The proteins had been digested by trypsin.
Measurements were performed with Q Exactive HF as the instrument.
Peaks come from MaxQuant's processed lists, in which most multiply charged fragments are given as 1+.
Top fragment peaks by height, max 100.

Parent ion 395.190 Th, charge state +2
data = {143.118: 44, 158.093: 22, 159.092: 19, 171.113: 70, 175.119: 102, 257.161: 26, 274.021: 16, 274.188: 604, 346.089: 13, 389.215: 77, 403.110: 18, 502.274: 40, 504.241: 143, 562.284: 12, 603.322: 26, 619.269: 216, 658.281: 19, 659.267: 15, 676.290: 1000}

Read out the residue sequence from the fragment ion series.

For precursor m/z 395.190 and charge 2+: neutral mass 788.365 Da.

y series | from C-terminus | start H2O + H+ (19.018):
y1 175.119: +156.101 = R
y2 274.188: +99.069 = V
y3 389.215: +115.027 = D
y4 504.241: +115.026 = D
y5 619.269: +115.028 = D
y6 676.290: +57.021 = G
Taking the last y ion from MH+ leaves 113.08 = L/I

The match is LGDDDVR (calculated mass 788.366 Da). These steps cannot tell L from I.

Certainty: 0.99
Annotation: 676.290 -> y6; 274.188 -> y2; 619.269 -> y5; 504.241 -> y4; 175.119 -> y1; 389.215 -> y3; 171.113 -> b2; 143.118 -> a2; 257.161 -> y2-NH3; 158.093 -> y1-NH3; 658.281 -> y6-H2O; 403.110 -> internal-GDDD; 659.267 -> y6-NH3; 346.089 -> internal-DDD